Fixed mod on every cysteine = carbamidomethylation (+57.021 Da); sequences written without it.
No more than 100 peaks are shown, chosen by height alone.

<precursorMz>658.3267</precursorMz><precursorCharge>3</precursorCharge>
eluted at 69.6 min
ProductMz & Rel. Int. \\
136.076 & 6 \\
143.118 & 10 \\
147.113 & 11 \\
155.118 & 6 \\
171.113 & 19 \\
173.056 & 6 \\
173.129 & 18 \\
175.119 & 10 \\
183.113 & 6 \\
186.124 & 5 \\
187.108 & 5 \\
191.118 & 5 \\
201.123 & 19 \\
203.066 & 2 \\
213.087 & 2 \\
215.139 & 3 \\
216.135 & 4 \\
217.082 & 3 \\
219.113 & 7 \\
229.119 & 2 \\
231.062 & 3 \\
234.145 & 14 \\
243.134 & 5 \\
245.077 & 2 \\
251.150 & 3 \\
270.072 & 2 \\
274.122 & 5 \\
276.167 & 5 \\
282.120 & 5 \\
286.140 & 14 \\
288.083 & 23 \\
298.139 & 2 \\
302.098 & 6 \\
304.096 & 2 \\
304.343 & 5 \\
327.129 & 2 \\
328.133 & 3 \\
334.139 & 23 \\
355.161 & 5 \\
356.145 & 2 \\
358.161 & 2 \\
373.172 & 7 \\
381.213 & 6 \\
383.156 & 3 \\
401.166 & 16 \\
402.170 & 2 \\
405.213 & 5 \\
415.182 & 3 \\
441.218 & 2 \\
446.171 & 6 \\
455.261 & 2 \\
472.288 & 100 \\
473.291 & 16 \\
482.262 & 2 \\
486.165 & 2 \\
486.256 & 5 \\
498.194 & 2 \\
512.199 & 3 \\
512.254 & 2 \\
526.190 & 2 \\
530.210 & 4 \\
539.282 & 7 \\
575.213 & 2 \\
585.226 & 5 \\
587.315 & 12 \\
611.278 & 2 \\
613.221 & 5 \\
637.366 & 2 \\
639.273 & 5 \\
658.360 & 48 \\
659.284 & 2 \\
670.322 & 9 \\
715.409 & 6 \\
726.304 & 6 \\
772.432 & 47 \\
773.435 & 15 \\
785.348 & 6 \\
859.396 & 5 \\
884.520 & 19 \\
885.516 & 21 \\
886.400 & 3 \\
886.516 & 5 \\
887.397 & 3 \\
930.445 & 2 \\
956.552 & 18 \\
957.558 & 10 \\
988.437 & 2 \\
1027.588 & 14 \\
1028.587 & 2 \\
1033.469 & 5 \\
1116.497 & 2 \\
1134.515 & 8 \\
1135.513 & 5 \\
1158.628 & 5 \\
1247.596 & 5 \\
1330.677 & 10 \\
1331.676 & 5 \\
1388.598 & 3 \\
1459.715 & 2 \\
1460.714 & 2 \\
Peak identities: 175.119 = y1 | 276.167 = y2 | 472.288 = y4 | 587.315 = y5 | 715.409 = y6 | 772.432 = y7 | 885.516 = y8 | 956.552 = y9 | 1027.588 = y10 | 1158.628 = y11 | 1330.677 = y13 | 1459.715 = y14 | 930.445 = y18^2+ | 171.113 = b2 | 286.140 = b3 | 401.166 = b4 | 455.261 = y4-NH3 | 383.156 = b4-H2O | 143.118 = a2 | 373.172 = a4 | 173.056 = internal GD | 173.129 = internal VT-CO | 183.113 = internal VT-H2O | 186.124 = internal GK | 201.123 = internal VT | 203.066 = internal DD-CO | 213.087 = internal DP | 215.139 = internal LE-CO | 229.119 = internal DL | 231.062 = internal DD | 243.134 = internal LE | 274.122 = internal MAA | 288.083 = internal GDD | 302.098 = internal EGD | 304.096 = internal GDM | 358.161 = internal DLE | 415.182 = internal DLEG | 402.170 = b4 isotope | 473.291 = y4 isotope | 773.435 = y7 isotope | 886.516 = y8 isotope | 957.558 = y9 isotope | 1028.587 = y10 isotope | 1331.676 = y13 isotope | 1460.714 = y14 isotope
Rank 1: IGDDLEGDMAAIGKDPVTR
Est. probability: 0.99
Modified residues: none
Precursor mass error: +0.6 ppm
Backbone bonds with an ion: 16 of 18
Peptide ends: one end was not made by the enzyme

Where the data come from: Enzymatic digestion was performed using trypsin. For these measurements the instrument was Q Exactive.